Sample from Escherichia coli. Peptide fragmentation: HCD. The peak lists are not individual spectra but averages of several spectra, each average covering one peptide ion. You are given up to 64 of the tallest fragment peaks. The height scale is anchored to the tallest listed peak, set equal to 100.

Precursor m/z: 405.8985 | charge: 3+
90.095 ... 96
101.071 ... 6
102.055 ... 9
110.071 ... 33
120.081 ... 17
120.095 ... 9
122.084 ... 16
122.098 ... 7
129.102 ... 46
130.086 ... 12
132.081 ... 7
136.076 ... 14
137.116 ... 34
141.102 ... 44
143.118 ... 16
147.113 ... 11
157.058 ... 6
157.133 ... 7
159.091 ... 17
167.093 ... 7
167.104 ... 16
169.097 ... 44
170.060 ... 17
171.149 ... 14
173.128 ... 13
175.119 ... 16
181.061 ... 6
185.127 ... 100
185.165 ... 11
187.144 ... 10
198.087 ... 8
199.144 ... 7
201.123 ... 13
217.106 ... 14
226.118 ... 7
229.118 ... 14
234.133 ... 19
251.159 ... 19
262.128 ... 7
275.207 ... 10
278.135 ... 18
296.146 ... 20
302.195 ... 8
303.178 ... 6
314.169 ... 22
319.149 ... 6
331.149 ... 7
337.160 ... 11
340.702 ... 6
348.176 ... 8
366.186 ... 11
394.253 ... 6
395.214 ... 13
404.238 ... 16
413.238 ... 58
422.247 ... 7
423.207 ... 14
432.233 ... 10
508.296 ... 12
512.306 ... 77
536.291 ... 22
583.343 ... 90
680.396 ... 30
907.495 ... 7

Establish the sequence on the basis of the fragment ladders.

The precursor, m/z 405.8985 with charge state 3+, has neutral mass 1214.674 Da.

For the y series, read from the C-terminus and start from water plus a proton (19.018):
y1 185.127: +166.109 = R(+10.01)
y2 314.169: +129.042 = E
y3 413.238: +99.069 = V
y4 512.306: +99.068 = V
y5 583.343: +71.037 = A
y6 680.396: +97.053 = P
Intact peptide (MH+) less the final y ion: 535.28 = a gap of unknown composition

b series from the N-terminal end, starting value H+ (1.007):
b2 251.159: +250.152 = maybe H + L/I; order not shown
b3 366.186: +115.027 = D
b4 423.207: +57.021 = G
b5 536.291: +113.084 = L/I

Result: [250.152 Da]DGLPAVVER[+10.0083], incomplete where a mass is shown. L stands for leucine or isoleucine, which have the same mass.

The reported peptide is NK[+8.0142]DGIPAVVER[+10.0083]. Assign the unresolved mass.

250.152 Da is NK[+8.0142], whose residues add up to 250.152.
The whole peptide comes to 1214.674 Da, against 1214.674 measured.

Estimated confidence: very high, 99%
Labelled peaks: 185.127 y1 | 583.343 y5 | 512.306 y4 | 413.238 y3 | 680.396 y6 | 536.291 b5 | 314.169 y2 | 234.133 b2-NH3 | 251.159 b2 | 423.207 b4 | 395.214 a4 | 508.296 a5 | 366.186 b3 | 102.055 imm E | 348.176 b3-H2O | 422.247 internal K[+8.0142]DGI | 340.702 y6(2+)